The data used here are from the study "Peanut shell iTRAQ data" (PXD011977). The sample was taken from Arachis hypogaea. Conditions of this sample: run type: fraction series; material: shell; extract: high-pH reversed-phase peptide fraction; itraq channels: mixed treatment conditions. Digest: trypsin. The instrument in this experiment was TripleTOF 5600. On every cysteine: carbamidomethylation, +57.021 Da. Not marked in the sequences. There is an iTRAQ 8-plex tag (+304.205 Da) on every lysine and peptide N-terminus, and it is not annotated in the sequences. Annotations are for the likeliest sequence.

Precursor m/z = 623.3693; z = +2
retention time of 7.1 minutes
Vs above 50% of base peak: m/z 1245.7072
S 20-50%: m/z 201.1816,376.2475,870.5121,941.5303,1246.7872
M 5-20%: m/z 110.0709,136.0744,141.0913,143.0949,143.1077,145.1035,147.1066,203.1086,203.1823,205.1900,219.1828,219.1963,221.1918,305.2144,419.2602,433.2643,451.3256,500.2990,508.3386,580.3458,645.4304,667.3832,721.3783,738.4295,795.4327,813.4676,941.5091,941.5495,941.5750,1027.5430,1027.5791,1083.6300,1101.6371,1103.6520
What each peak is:
| m/z | ion |
|---|---|
| 451.3256 | y1 +K |
| 508.3386 | y2 +G |
| 813.4676 | y5 +FSA |
| 870.5121 | y6 +G |
| 376.2475 | b1 +A |
| 433.2643 | b2 +G |
| 580.3458 | b3 +F |
| 667.3832 | b4 +S |
| 795.4327 | b6 +AG |
| 305.2144 | intact tag |
Peptide call: AGFSAGK 0.99
Molecular formula: C42[13C]14H92N14[15N]2O15
Theoretical neutral mass: 1244.7338 Da
Mass error: -7.9 ppm
Backbone bonds with an ion: 6 of 6
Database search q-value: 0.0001
Taxon: Arachis hypogaea
Observed mass: 1244.724 Da